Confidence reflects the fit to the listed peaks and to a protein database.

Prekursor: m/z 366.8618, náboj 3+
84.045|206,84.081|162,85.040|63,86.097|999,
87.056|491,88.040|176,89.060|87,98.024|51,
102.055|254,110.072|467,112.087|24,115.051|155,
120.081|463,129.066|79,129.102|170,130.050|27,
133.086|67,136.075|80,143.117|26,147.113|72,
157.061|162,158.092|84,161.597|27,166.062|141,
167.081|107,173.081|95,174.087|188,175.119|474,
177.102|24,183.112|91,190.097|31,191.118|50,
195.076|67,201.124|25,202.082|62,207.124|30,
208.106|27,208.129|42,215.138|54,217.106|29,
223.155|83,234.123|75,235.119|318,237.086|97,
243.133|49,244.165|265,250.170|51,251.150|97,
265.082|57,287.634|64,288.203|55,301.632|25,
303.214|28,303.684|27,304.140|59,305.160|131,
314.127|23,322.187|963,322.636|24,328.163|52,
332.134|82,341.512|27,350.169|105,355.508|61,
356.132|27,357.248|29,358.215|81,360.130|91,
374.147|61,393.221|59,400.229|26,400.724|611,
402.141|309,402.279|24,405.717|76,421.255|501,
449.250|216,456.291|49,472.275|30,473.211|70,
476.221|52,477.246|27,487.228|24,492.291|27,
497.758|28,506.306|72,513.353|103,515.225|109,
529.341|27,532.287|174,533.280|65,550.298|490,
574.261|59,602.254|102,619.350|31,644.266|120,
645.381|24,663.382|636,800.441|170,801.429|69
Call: NSPHLEVFR (near certain, 99%)
Molecular formula: C49H75N15O14 | Calculated monoisotopic mass: 1097.5618 Da | Explained intensity: 62% | Bonds covered: 7 of 8 | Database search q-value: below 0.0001 | Precursor neutral mass: 1097.564 Da | Order taken from the database: N1-S2
Peak identities:
- 86.10: imm(L/I)
- 322.19: y2
- 663.38: y5
- 400.72: y6++
- 421.26: y3
- 87.06: a1
- 550.30: y4
- 175.12: y1
- 110.07: imm(H)
- 120.08: imm(F)
- 235.12: internal PH
- 102.06: imm(E)
- 449.25: y7++
- 84.05: imm(E-H2O)
- 174.09: a2
- 532.29: y4-H2O
- 800.44: y6
- 305.16: y2-NH3
- 251.15: internal HL
- 158.09: y1-NH3
- 223.16: internal HL-CO
- 202.08: b2
- 215.14: internal LE-CO
- 243.13: internal LE
- 207.12: internal PH-CO
- 161.60: y2++
- 477.25: internal PHLE
- 112.09: imm(R-NH3)

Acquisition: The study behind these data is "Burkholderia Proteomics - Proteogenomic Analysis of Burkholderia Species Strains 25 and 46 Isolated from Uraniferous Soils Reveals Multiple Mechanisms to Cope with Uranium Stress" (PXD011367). Sample organism: Burkholderia sp. H5.7(2011). Experimental condition: strain: SRS-46; genome: SAMN08567954; material: cells; treatment: uranyl nitrate; dose: 1000 µM uranium; time: 1 day; medium: 4 M medium with 0.04% yeast extract. The proteins underwent trypsin digestion. Instrument: Q Exactive.